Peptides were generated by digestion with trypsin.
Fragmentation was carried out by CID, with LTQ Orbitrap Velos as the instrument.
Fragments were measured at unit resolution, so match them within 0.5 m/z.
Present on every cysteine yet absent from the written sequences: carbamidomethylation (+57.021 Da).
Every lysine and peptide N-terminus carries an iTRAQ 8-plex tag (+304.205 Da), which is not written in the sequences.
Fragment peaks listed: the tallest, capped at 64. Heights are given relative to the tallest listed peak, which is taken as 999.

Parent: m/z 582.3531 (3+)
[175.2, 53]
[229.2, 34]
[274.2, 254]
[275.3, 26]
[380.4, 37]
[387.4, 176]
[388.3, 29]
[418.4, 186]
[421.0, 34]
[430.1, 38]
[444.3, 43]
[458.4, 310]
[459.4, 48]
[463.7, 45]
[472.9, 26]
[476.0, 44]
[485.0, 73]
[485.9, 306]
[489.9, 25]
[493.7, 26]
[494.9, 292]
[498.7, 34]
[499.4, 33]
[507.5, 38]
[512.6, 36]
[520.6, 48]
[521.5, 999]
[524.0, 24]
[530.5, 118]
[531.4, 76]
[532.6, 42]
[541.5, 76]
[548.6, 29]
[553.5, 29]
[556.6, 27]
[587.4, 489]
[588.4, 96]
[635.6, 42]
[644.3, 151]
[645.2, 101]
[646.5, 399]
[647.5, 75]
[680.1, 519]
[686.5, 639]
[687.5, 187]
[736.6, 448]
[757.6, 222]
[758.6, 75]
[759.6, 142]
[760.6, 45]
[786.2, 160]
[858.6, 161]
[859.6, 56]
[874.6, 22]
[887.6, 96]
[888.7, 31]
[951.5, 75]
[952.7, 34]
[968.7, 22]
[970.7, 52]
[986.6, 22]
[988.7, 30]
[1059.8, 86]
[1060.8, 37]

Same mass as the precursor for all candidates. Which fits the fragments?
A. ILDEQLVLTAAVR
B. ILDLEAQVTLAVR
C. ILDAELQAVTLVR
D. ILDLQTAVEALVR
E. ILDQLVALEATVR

(D)
Matched b and y ion counts: 7 for A, 12 for B, 8 for C, 19 for D and 12 for E.

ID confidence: 0.99
Peak annotations: y1 at 175.2 | y2 at 274.2 | y3 at 387.4 | y4 at 458.4 | y5 at 587.4 | y6 at 686.5 | y7 at 757.6 | y8 at 858.6 | y9 at 986.6 | b1 at 418.4 | b3 at 646.5 | b4 at 759.6 | b5 at 887.6 | b6 at 988.7 | b6(2+) at 494.9 | b7 at 1059.8 | b7(2+) at 530.5 | b9(2+) at 644.3 | b10(2+) at 680.1 | b11(2+) at 736.6 | b12(2+) at 786.2 | b6-H2O at 970.7 | b6-H2O(2+) at 485.9 | b7-H2O(2+) at 521.5 | y3 13C at 388.3 | y4 13C at 459.4 | y5 13C at 588.4 | b3 13C at 647.5 | y6 13C at 687.5 | y7 13C at 758.6 | b4 13C at 760.6 | b5 13C at 888.7 | b7 13C at 1060.8